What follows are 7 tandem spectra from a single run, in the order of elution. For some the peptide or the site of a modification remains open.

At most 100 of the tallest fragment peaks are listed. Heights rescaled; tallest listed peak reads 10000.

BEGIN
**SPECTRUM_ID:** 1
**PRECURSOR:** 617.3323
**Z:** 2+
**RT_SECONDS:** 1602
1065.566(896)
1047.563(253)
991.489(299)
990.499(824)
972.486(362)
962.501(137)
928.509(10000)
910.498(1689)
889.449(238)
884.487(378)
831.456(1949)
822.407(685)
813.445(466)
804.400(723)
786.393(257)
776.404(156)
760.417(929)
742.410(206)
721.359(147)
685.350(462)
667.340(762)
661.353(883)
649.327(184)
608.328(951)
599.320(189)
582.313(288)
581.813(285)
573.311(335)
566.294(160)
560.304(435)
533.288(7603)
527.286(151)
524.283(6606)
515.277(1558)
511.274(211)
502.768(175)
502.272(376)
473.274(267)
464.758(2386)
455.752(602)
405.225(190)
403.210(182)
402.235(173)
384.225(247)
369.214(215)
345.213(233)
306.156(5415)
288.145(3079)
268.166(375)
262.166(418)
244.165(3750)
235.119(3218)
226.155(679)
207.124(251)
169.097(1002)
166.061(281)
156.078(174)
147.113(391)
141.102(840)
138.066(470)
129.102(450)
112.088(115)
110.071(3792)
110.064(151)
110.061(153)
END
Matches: {"APHPAVTSAGTPK": "99%"}
What each peak is: Imm-H (110.071) | y1-H2O (129.102) | a2 (141.102) | y1 (147.113) | b2 (169.097) | PH-CO internal (207.124) | y2-H2O (226.155) | PH internal (235.119) | y2 (244.165) | PAV internal (268.166) | b3-H2O (288.145) | b3 (306.156) | y3 (345.213) | PAVT internal (369.214) | y4-H2O (384.225) | y4 (402.235) | b4 (403.210) | HPAV internal (405.225) | y10-H2O++ (455.752) | y10++ (464.758) | y5 (473.274) | y11-H2O++ (524.283) | y11++ (533.288) | y6 (560.304) | b6 (573.311) | y12++ (581.813) | y12++ 13C (582.313) | prec-H2O++ (608.328) | y7 (661.353) | y8-H2O (742.410) | y8 (760.417) | y9-H2O (813.445) | y9 (831.456) | b10 (889.449) | y10-H2O (910.498) | y10 (928.509) | a11 (962.501) | b11-H2O (972.486) | b11 (990.499) | y11-H2O (1047.563) | y11 (1065.566)

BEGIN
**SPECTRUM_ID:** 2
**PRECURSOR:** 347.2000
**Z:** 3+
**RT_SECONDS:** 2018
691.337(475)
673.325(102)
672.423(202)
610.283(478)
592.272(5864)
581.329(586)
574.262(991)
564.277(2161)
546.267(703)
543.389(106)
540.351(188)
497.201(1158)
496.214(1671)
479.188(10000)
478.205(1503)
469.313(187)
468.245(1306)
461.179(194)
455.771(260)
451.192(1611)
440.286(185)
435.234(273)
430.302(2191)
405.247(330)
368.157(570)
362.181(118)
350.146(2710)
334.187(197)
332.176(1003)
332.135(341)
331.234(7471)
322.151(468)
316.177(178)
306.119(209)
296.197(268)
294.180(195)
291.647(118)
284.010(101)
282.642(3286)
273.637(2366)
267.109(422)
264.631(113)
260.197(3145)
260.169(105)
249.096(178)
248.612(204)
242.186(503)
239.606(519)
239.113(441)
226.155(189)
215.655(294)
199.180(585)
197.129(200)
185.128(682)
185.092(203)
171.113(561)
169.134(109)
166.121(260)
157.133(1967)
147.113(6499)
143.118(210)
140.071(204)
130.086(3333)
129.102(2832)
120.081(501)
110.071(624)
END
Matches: {"ETHEIVALK": "80%", "ETHEIVAIK": "10%"}
Mass alone cannot separate the I and L versions.
What each peak is under the best match: Imm-H (110.071) | y1-H2O (129.102) | y1-NH3 (130.086) | VA-CO internal (143.118) | y1 (147.113) | AL-CO internal (157.133) | y3++ (166.121) | VA internal (171.113) | AL internal (185.128) | y4++ (215.655) | TH internal (239.113) | y2-H2O (242.186) | HE-H2O internal (249.096) | y2 (260.197) | HE internal (267.109) | y3 (331.234) | b3-H2O (350.146) | b3 (368.157) | y7++ (405.247) | y4 (430.302) | y8++ (455.771) | b4-H2O (479.188) | b4 (497.201) | y5 (543.389) | b5-H2O (592.272) | b5 (610.283) | y6 (672.423) | b6-H2O (691.337)

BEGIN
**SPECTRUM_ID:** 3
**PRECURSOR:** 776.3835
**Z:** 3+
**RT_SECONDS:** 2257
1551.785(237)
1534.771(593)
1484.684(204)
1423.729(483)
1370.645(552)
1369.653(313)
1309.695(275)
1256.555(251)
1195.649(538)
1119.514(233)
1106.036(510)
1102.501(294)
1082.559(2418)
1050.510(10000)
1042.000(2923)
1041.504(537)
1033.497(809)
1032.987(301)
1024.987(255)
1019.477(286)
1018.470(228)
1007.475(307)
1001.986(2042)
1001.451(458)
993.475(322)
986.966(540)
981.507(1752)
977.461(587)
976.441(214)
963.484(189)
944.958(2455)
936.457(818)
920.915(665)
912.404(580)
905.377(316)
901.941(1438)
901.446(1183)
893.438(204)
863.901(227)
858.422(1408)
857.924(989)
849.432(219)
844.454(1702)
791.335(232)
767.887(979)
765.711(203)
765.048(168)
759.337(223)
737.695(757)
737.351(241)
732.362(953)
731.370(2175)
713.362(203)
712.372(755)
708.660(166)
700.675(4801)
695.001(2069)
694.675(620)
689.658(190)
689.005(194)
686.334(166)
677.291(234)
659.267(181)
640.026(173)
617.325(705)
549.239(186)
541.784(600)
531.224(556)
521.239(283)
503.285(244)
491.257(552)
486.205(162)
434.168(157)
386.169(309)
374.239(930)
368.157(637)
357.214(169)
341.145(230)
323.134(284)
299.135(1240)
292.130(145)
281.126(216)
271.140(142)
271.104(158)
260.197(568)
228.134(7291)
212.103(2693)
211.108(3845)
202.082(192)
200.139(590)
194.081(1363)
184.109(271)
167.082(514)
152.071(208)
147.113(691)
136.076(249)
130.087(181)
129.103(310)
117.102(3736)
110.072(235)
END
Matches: {"VQPNSSYQNNITHLNNENLK": "99%"}
What each peak is: Imm-H (110.072) | y1-H2O (129.103) | y1-NH3 (130.087) | Imm-Y (136.076) | y1 (147.113) | PN-CO internal (184.109) | a2 (200.139) | NS internal (202.082) | b2-NH3 (211.108) | PN internal (212.103) | b2 (228.134) | y2 (260.197) | PNS-H2O internal (281.126) | YQ internal (292.130) | PNS internal (299.135) | y3-NH3 (357.214) | y3 (374.239) | PNSS internal (386.169) | y8++ (491.257) | y4 (503.285) | y9++ (541.784) | y5 (617.325) | PNSSYQ internal (677.291) | y18+++ (700.675) | y12++ (712.372) | y6-H2O (713.362) | y6 (731.370) | b7-NH3 (759.337) | y13-NH3++ (767.887) | y7 (844.454) | y14++ (857.924) | y14++ 13C (858.422) | y15++ (901.446) | y15++ 13C (901.941) | y16-NH3++ (936.457) | y16++ (944.958) | b17++ (977.461) | y8 (981.507) | y17-NH3++ (993.475) | y17++ (1001.986) | b9 (1018.470) | b9 13C (1019.477) | y18-H2O++ (1041.504) | y18-NH3++ (1042.000) | y18++ (1050.510) | y9 (1082.559) | y19-NH3++ (1106.036) | y10 (1195.649) | y11 (1309.695) | y12 (1423.729) | y13-NH3 (1534.771) | y13 (1551.785)

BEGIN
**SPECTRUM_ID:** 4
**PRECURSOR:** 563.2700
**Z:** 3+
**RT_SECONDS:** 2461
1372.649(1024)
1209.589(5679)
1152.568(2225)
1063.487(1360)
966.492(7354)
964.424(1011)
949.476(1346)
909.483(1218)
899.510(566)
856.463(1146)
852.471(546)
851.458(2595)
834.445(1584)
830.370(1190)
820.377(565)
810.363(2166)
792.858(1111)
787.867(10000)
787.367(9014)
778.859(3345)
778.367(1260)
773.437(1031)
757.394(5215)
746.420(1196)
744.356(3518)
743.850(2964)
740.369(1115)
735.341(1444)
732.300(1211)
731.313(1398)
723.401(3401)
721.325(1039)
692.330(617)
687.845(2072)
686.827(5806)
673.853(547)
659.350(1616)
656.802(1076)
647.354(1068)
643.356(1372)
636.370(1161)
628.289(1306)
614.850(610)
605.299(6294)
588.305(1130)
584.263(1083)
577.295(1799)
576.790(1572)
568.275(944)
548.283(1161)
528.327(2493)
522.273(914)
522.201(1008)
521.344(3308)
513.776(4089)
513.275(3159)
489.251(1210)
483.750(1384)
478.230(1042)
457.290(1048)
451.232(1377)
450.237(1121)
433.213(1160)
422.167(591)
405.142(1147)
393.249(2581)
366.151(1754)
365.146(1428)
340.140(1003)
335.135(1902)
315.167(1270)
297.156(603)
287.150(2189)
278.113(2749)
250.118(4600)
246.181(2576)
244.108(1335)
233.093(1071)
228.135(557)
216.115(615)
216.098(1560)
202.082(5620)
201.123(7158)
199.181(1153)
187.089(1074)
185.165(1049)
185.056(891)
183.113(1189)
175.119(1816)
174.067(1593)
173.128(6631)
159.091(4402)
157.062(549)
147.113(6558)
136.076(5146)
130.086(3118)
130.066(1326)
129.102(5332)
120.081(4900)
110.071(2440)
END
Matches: {"ISNYGWDQSDKFVK with an M+1 precursor": "90%"}
What each peak is: Imm-F (120.081) | y1-H2O (129.102) | y1-NH3 (130.086) | Imm-Y (136.076) | y1 (147.113) | Imm-W (159.091) | a2 (173.128) | b2-H2O (183.113) | b2 (201.123) | SN internal (202.082) | QS internal (216.098) | GW internal (244.108) | y2 (246.181) | NY-CO internal (250.118) | NY internal (278.113) | b3-H2O (297.156) | b3 (315.167) | NYG internal (335.135) | SNY internal (365.146) | y3 (393.249) | SNYG internal (422.167) | a4 (450.237) | b4 (478.230) | y8++ (483.750) | y4 (521.344) | YGWD internal (522.201) | y9-NH3++ (568.275) | y9++ (576.790) | y9++ 13C (577.295) | y10++ (605.299) | y5 (636.370) | y11++ (686.827) | b6 (721.325) | y6 (723.401) | y12-NH3++ (735.341) | y12++ (743.850) | y12++ 13C (744.356) | y13-H2O++ (778.367) | y13-NH3++ (778.859) | y13++ (787.367) | y13++ 13C (787.867) | y7-NH3 (834.445) | y7 (851.458) | b8 (964.424) | y8 (966.492) | y9 (1152.568) | y10 (1209.589) | y11 (1372.649)

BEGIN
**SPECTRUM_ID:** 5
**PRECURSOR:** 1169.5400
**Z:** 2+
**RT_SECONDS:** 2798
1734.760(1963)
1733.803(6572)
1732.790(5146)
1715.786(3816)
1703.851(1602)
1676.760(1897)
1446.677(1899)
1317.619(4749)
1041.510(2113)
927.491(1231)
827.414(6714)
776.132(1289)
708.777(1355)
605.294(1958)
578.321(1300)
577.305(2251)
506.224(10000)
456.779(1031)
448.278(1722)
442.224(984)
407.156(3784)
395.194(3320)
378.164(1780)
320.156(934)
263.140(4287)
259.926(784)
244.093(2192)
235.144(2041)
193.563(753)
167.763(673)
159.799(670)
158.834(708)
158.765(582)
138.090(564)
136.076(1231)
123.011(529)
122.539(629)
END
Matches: {"VYDQVGTQEFEDVSYESTLK with an M+1 precursor": "85%", "anything else": "15%"}
What each peak is: Imm-Y (136.076) | a2 (235.144) | DQ internal (244.093) | b2 (263.140) | b3 (378.164) | YDQ internal (407.156) | y4 (448.278) | b4 (506.224) | b5 (605.294) | y7 (827.414) | y9 (1041.510) | y11 (1317.619) | y15 (1732.790) | y15 13C (1733.803)

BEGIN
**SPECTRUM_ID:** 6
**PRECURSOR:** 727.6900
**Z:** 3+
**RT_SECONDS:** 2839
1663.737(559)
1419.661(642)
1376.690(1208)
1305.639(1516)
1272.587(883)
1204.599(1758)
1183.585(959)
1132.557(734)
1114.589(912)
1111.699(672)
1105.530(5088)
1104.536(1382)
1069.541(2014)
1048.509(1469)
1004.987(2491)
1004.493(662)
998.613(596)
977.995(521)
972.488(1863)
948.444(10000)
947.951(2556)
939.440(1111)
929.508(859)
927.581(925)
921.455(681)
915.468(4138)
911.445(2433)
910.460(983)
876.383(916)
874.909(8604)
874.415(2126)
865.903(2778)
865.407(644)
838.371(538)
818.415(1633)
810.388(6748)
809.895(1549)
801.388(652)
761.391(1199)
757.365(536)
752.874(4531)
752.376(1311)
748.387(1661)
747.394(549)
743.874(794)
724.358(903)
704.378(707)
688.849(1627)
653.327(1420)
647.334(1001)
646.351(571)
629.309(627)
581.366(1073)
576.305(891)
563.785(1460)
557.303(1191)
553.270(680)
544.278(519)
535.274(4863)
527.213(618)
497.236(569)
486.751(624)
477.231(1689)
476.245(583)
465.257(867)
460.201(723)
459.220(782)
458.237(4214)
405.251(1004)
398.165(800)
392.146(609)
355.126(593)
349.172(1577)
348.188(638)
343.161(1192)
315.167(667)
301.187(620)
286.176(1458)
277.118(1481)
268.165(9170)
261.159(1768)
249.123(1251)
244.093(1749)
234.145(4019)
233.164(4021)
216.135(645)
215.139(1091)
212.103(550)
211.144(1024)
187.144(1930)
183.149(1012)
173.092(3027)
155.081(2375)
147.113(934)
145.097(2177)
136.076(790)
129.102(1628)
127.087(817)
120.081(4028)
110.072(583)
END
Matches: {"ATLFEDGAATVGHYTAVQN(+0.98)SK": "95%"}
What each peak is: Imm-H (110.072) | Imm-F (120.081) | y1-H2O (129.102) | Imm-Y (136.076) | a2 (145.097) | y1 (147.113) | b2-H2O (155.081) | b2 (173.092) | TL-CO internal (187.144) | TL internal (215.139) | y2-H2O (216.135) | LF-CO internal (233.164) | y2 (234.145) | QN(+0.98) internal (244.093) | FE-CO internal (249.123) | LF internal (261.159) | b3-H2O (268.165) | FE internal (277.118) | b3 (286.176) | y6-H2O++ (315.167) | VQN(+0.98) internal (343.161) | y3 (349.172) | FED internal (392.146) | y4-H2O (459.220) | y4-NH3 (460.201) | y4 (477.231) | b5-H2O (544.278) | y10++ (553.270) | y5 (576.305) | y6 (647.334) | y12++ (653.327) | y13++ (688.849) | y14++ (724.358) | y15-H2O++ (743.874) | y7 (748.387) | y15++ (752.874) | y16-H2O++ (801.388) | y16++ (810.388) | y17-H2O++ (865.903) | y17++ (874.909) | y8 (911.445) | y18-H2O++ (939.440) | y18++ (948.444) | y19++ (1004.987) | y9 (1048.509) | y10 (1105.530) | y11 (1204.599) | y12 (1305.639) | y13 (1376.690)

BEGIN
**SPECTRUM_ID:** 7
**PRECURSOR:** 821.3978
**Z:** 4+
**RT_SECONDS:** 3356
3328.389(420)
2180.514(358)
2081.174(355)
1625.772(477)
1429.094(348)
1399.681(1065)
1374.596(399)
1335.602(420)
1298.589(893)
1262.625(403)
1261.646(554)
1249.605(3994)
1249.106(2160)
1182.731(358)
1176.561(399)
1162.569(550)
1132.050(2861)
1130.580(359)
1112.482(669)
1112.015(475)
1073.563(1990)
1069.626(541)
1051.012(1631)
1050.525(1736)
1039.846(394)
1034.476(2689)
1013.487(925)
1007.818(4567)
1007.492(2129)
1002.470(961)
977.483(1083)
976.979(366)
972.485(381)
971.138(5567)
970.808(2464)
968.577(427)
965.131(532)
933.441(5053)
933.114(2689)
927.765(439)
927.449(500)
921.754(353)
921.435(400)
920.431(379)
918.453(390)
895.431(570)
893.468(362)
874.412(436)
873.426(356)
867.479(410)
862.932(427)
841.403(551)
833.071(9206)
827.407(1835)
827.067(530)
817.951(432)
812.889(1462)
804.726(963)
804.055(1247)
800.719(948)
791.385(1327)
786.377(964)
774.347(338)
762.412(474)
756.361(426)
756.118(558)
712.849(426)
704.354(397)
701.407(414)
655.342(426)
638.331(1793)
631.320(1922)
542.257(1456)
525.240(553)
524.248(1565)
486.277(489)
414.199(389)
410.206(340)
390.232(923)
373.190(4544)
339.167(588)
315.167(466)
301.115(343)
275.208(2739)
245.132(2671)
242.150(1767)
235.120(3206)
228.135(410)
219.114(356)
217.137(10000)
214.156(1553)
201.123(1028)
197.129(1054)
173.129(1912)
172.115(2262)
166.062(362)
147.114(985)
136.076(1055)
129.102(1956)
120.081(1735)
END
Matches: {"MLQINADPHYFTQVFSDLKNESGQEDKK": "99%"}
What each peak is: Imm-F (120.081) | y1-H2O (129.102) | Imm-Y (136.076) | y1 (147.114) | LQ-CO internal (214.156) | a2 (217.137) | IN internal (228.135) | PH internal (235.120) | LQ internal (242.150) | b2 (245.132) | y2 (275.208) | NAD internal (301.115) | y5-H2O++ (315.167) | b3 (373.190) | y3 (390.232) | INAD internal (414.199) | b4 (486.277) | y14+++ (542.257) | y11++ (638.331) | y6 (704.354) | b7 (786.377) | y7 (791.385) | y20+++ (800.719) | y14++ (812.889) | y21+++ (833.071) | y8 (920.431) | y8 13C (921.435) | y24+++ (933.114) | y24+++ 13C (933.441) | b25+++ (965.131) | y25+++ (970.808) | y25+++ 13C (971.138) | y17++ (976.979) | b9-H2O (1002.470) | y26+++ (1013.487) | y9 (1034.476) | y18++ (1050.525) | y19++ (1132.050) | y10 (1162.569) | y21++ (1249.106) | y21++ 13C (1249.605)

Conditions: Species sampled: Homo sapiens. Proteolysis: trypsin. Which fragmentation method? HCD.